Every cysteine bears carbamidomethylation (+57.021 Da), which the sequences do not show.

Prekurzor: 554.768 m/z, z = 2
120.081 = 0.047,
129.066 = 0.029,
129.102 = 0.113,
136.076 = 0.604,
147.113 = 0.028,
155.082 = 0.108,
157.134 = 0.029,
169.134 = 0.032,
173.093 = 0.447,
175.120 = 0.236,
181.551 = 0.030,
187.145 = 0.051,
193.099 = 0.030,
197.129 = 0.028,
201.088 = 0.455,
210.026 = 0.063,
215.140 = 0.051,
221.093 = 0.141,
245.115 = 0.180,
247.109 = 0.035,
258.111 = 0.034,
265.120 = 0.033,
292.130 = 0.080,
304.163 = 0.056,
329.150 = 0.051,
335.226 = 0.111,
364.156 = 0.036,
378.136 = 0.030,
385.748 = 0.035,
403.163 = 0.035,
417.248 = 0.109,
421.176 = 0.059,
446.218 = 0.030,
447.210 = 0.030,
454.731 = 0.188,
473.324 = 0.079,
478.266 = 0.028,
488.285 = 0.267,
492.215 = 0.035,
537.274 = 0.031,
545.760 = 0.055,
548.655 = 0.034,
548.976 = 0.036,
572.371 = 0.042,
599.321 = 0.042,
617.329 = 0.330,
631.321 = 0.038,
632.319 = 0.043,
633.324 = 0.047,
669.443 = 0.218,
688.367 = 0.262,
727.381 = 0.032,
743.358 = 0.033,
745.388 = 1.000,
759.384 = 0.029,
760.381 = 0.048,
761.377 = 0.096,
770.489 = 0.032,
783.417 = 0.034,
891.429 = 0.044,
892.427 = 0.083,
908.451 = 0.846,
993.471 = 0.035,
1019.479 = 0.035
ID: AEYGAEALER, probability 99%
Monoisotopic mass: 1107.5197 Da
Bond coverage: 8 of 9
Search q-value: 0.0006
Precursor neutral mass: 1107.521 Da
Peaks accounted for: 129.066 internal GA, 136.076 imm. Y, 173.093 a(2), 175.120 y(1), 193.099 internal YG-CO, 201.088 b(2), 221.093 internal YG, 258.111 internal GAE, 292.130 internal YGA, 304.163 y(2), 329.150 internal GAEA, 364.156 b(3), 403.163 b(4)-H2O, 417.248 y(3), 421.176 b(4), 446.218 y(8)-NH3^2+, 454.731 y(8)^2+, 488.285 y(4), 492.215 b(5), 545.760 parent-H2O^2+, 599.321 y(5)-H2O, 617.329 y(5), 688.367 y(6), 727.381 y(7)-H2O, 745.388 y(7), 891.429 y(8)-NH3, 908.451 y(8), 1019.479 y(9)-H2O

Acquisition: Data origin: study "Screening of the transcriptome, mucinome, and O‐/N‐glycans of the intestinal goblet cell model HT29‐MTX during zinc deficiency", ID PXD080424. The sample under study is from Homo sapiens. enzyme=trypsin. These are HCD spectra acquired on Orbitrap Eclipse.